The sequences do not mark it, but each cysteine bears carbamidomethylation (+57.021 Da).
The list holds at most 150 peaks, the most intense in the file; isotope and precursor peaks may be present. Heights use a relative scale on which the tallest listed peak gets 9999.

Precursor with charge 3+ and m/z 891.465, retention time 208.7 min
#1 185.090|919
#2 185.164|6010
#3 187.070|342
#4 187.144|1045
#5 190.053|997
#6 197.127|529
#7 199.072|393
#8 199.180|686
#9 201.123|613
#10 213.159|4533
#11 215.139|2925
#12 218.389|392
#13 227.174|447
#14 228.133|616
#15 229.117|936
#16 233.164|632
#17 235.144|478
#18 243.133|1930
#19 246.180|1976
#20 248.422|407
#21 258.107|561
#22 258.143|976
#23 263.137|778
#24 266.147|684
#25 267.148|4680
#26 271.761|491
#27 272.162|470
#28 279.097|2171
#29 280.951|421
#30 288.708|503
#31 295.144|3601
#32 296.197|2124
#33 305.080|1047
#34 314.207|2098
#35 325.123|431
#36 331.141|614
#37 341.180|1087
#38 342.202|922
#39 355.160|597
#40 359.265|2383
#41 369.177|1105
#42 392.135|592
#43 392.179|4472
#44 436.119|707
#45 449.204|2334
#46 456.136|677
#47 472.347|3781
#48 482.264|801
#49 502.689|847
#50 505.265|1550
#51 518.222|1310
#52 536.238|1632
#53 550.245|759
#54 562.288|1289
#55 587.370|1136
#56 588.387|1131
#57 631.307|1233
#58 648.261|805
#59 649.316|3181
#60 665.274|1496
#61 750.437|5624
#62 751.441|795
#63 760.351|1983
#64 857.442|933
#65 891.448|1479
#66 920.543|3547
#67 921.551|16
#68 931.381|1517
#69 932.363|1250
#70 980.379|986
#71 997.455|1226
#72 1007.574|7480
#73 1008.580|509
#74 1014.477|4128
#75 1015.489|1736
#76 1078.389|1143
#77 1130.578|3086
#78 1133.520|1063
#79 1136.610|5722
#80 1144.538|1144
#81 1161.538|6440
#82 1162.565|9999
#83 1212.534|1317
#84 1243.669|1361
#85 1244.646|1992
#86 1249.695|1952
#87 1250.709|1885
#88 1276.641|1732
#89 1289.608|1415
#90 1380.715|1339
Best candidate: VITLGEDGDNFYVIESGIYDIIVK - 0.99
Formula: C123H190N26O40; Theoretical neutral mass: 2671.3633 Da; Matched intensity: 54%; Cleavages seen: 13 of 23; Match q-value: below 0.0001; Species: Schistosoma mansoni; Neutral mass: 2671.373 Da; Residues whose order the peaks leave open: V1-I2, L4-N10, Y12-V13, G17-I18, V23-K24
What each peak is:
m/z 246.180: y2
m/z 359.265: y3
m/z 472.347: y4
m/z 587.370: y5
m/z 750.437: y6
m/z 920.543: y8
m/z 1007.574: y9
m/z 1136.610: y10
m/z 1249.695: y11
m/z 213.159: b2
m/z 314.207: b3
m/z 1014.477: b10
m/z 1161.538: b11
m/z 296.197: b3-H2O
m/z 185.164: a2
m/z 187.070: int GE
m/z 187.144: int IT-CO
m/z 197.127: int IT-H2O
m/z 199.180: int II-CO
m/z 201.123: int DI-CO
m/z 215.139: int IT
m/z 227.174: int II
m/z 229.117: int DI
m/z 235.144: int YV-CO
m/z 243.133: int IE
m/z 258.143: int SGI
m/z 263.137: int YV
m/z 272.162: int TLG
m/z 279.097: int YD
m/z 342.202: int VIE
m/z 392.179: int IYD
m/z 449.204: int GIYD
m/z 505.265: int YVIE
m/z 751.441: y6 M+1
m/z 921.551: y8 M+1
m/z 1008.580: y9 M+1
m/z 1015.489: b10 M+1

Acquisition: The sample derives from Schistosoma mansoni. Recorded for this sample: material: male posterior third (back end); time: adult, 45 days after mouse infection; sex: male. Enzyme used for proteolysis: trypsin.